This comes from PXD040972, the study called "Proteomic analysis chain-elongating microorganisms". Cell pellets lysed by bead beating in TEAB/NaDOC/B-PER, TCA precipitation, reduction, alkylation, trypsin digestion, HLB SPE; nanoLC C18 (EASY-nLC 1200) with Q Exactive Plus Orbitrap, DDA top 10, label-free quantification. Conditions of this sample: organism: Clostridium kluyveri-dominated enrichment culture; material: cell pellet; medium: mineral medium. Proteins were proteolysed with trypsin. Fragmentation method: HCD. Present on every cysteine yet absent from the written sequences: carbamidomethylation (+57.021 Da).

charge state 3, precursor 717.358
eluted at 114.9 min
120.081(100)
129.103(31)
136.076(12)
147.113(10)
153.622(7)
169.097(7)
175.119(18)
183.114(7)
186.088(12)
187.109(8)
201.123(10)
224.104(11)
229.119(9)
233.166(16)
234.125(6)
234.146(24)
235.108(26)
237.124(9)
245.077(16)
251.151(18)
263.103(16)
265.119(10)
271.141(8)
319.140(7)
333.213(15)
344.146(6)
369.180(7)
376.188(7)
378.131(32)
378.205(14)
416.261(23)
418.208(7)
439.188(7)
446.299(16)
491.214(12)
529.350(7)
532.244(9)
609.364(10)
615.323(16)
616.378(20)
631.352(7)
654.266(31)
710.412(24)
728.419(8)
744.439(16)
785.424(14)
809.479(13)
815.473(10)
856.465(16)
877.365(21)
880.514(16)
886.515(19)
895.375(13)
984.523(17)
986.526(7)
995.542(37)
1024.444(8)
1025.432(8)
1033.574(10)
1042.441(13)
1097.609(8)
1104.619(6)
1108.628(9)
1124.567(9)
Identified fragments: {"147.113": "y1 +K", "234.146": "y2 +S", "333.213": "y3 +V", "446.299": "y4 +L", "609.364": "y5 +Y", "710.412": "y6 +T", "809.479": "y7 +V", "880.514": "y8 +A", "995.542": "y9 +D", "1108.628": "y10 +L", "251.151": "b2 +IH", "654.266": "b5 +QDC", "895.375": "b8 +PGS", "1042.441": "b9 +F", "129.103": "y1-H2O", "877.365": "b8-H2O", "439.188": "b8-H2O++", "169.097": "int(VS-H2O)", "183.114": "int(VT-H2O)", "187.109": "int(VS)", "201.123": "int(VT)", "229.119": "int(LD)", "235.108": "int(SF)", "237.124": "int(TY-CO)", "265.119": "int(TY)", "376.188": "int(FLD)", "378.205": "int(TYL)", "120.081": "immonium F", "136.076": "immonium Y"}
Possible sequences:
- IHQDCPGSFLDAVTYLVSK (99%)
Chemical formula: C96H148N24O30S
Explained intensity: 56%
Bonds covered: 13 of 18
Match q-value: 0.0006
Precursor neutral mass: 2149.052 Da
Order taken from the database: I1-H2, Q3-C5, P6-S8